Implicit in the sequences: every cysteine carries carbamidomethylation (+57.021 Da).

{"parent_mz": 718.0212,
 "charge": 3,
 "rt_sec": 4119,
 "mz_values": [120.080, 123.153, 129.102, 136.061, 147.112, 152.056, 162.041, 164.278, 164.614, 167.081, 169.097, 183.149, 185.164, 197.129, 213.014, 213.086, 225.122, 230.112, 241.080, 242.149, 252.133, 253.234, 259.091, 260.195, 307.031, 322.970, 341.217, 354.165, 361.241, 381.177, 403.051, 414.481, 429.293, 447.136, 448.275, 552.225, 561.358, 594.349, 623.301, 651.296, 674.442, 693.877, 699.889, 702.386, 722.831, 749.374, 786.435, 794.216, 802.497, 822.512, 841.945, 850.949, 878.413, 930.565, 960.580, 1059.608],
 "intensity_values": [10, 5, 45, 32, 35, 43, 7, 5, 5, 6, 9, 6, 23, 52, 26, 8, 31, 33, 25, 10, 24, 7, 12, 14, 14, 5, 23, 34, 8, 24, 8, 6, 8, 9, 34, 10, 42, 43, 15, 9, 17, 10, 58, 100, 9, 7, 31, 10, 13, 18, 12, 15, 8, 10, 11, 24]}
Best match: (pyro)-QLEES(ph)VSEKEQQLLSTLK - firm
Modified residues: cyclisation to pyroglutamate on the N-terminus and phosphorylation on S5
Chemical formula: C89H151N22O37P
Mass error: +3.2 ppm
Share of listed intensity explained: 56%
Bond coverage: 13 of 17
Protein's organism: Homo sapiens
Order not fixed by the main ion series: Q1-L2, E4-V6, S7-E8
Interpreted peaks: 147.112 = y1+, 260.195 = y2+, 361.241 = y3+, 448.275 = y4+, 561.358 = y5+, 674.442 = y6+, 802.497 = y7+, 930.565 = y8+, 1059.608 = y9+, 594.349 = y10++, 702.386 = y12++, 225.122 = b2+, 354.165 = b3+, 129.102 = y1-H2O+, 693.877 = y12-NH3++, 786.435 = y14-H3PO4++, 850.949 = y15-H3PO4++, 552.225 = b5-H3PO4+, 651.296 = b6-H3PO4+, 197.129 = a2+, 241.080 = internal EE-H2O, 242.149 = internal QL, 259.091 = internal EE

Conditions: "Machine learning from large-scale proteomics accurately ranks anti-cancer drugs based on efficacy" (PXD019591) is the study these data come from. The origin of the sample is Homo sapiens. Sample details: material: cancer cell line. Protease used: trypsin. The spectra were recorded on Q Exactive Plus.